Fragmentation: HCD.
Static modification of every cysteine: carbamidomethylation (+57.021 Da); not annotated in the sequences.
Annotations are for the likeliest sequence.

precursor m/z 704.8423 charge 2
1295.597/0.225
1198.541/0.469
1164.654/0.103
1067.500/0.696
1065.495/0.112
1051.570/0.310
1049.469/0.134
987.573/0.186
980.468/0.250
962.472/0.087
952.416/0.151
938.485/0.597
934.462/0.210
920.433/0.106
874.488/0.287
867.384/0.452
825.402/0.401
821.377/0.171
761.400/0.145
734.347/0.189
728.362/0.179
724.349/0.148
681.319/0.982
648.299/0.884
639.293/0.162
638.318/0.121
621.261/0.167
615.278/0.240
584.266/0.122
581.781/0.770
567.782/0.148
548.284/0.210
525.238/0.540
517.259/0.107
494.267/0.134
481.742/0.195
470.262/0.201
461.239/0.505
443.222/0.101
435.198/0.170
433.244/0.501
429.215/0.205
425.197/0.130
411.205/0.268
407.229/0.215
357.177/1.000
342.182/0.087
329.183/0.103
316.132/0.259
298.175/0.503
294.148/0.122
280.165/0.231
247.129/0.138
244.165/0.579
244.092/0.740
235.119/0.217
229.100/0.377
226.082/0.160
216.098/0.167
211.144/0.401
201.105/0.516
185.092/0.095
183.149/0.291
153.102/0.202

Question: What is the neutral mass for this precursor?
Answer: 1407.670 Da, calculated as (m/z − 1.00728) × 2.

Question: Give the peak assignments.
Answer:
  681.32 y6+
  648.30 y12++
  581.78 b11++
  1067.50 y10+
  201.11 internal-PM-CO
  1198.54 y11+
  867.38 y8+
  211.14 b2+
  229.10 internal-PM
  183.15 a2+
  411.21 b4-H2O+
  316.13 internal-PMS
  980.47 y9+
  615.28 internal-PMSLGE
  1295.60 y12+
  235.12 internal-PH
  548.28 internal-PHAEL
  429.22 b4+
  481.74 b9++
  728.36 b7+
  435.20 internal-EPHA
  639.29 y12-H2O++
  247.13 y2+
  584.27 y5+
  638.32 b12++
  517.26 b10++
  342.18 b3+
  962.47 b9+

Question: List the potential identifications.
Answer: IPMSLGEPHAELD
Confidence: confident, 99%
Looks chimeric with: NELILTTESIM[Oxidation]K/2 at m/z 704.37, with b2+ 244.09, y2+ 294.15, b3+ 357.18, y3+ 407.23, b4+ 470.26, y4+ 494.27, y6+ 724.35, y7+ 825.40, y8+ 938.49, y9+ 1051.57, y10+ 1164.65